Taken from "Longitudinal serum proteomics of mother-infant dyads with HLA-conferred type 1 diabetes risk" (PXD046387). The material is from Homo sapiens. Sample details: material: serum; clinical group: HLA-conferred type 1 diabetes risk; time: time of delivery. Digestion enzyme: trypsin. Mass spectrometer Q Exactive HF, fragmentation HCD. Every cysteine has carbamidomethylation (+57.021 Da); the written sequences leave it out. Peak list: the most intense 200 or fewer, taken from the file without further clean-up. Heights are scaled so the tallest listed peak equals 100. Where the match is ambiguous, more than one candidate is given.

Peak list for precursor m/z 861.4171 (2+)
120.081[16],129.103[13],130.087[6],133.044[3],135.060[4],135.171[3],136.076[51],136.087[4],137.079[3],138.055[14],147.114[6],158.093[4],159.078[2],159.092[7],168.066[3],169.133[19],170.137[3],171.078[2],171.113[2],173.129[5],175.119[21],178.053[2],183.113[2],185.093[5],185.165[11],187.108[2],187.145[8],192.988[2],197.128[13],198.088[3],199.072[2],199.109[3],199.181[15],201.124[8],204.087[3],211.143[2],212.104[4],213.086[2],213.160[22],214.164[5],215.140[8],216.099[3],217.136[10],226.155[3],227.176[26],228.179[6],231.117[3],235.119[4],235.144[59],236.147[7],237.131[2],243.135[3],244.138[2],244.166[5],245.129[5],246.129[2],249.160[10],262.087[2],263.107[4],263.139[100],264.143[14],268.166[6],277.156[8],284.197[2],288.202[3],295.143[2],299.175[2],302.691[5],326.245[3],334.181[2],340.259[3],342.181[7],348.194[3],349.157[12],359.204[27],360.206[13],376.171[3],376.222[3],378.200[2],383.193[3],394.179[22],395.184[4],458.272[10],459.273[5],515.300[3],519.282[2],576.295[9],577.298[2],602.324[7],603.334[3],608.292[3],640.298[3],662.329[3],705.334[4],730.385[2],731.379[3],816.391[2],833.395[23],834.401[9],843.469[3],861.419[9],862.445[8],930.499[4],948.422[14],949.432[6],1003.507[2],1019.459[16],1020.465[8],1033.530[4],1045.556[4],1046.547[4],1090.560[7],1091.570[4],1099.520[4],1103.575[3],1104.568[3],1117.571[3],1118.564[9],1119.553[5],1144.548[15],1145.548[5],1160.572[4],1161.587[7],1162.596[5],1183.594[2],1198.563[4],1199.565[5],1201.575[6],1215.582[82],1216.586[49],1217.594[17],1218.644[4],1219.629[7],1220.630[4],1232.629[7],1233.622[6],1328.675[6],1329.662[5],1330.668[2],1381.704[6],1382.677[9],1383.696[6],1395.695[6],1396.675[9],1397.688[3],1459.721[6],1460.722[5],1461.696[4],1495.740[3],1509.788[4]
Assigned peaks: no ion series assigned
Ranking: unknown
Measured neutral mass: 1720.820 Da